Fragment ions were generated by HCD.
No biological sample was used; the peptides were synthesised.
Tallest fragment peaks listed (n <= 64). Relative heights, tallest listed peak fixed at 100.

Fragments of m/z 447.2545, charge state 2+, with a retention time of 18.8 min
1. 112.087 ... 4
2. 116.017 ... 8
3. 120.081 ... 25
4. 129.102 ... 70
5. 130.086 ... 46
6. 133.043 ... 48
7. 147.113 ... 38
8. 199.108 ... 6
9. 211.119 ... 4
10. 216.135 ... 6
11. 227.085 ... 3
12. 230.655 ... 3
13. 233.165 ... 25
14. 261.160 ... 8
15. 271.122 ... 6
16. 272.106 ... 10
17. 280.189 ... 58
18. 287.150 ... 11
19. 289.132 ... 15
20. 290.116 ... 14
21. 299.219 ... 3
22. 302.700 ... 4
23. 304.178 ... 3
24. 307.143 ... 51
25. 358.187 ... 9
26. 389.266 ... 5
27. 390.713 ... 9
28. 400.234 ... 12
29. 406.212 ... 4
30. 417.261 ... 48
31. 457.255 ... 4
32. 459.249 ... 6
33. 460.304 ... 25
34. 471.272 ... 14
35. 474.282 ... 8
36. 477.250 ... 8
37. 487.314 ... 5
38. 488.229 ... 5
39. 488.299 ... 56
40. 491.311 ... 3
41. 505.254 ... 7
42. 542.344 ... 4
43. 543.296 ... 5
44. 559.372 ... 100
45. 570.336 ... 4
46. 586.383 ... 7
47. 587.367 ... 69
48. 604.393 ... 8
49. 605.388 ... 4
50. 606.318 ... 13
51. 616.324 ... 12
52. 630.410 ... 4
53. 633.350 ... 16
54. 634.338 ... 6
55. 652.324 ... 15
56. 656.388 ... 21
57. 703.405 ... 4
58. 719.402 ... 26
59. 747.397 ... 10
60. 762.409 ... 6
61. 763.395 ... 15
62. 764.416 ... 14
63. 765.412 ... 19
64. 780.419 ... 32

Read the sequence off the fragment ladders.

The neutral mass is 892.494 Da for the 2+ precursor at m/z 447.2545.

y ladder, starting at 19.018 for water plus a proton, read from the C-terminus:
y1 147.113: +128.095 = K
y2 307.143: +160.030 = C(+57.02)
y3 406.212: +99.069 = V
y4 477.250: +71.038 = A
y5 633.350: +156.100 = R
y6 780.419: +147.069 = F
Step from the final y ion to the whole peptide (MH+): 113.08 = L/I

b fragments, read from the N-terminus, starting with one proton (1.007):
b2 261.160: +260.153 = tentatively F + L/I, order unknown
b3 417.261: +156.101 = R
b4 488.299: +71.038 = A
b5 587.367: +99.068 = V
b6 747.397: +160.030 = C(+57.02)
Subtracting water and the last b ion from MH+: 128.09 = K

The match is the peptide LFRAVC[+57.0215]K. Its calculated mass is 892.495 Da. The mass differences alone cannot distinguish L from I.

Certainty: very high, 99%
Labelled peaks: 559.372 [a(5)], 129.102 [y(1)-H2O], 587.367 [b(5)], 488.299 [b(4)], 307.143 [y(2)], 133.043 [immonium C(cam)], 417.261 [b(3)], 130.086 [y(1)-NH3], 147.113 [y(1)], 780.419 [y(6)], 719.402 [a(6)], 120.081 [immonium F], 233.165 [a(2)], 460.304 [a(4)], 633.350 [y(5)], 763.395 [y(6)-NH3], 289.132 [y(2)-H2O], 290.116 [y(2)-NH3], 471.272 [b(4)-NH3], 400.234 [b(3)-NH3], 616.324 [y(5)-NH3], 747.397 [b(6)], 390.713 [y(6)++], 474.282 [internal FRAV], 261.160 [b(2)], 477.250 [y(4)], 389.266 [a(3)], 406.212 [y(3)], 112.087 [immonium R-NH3], 570.336 [b(5)-NH3], 304.178 [internal FR]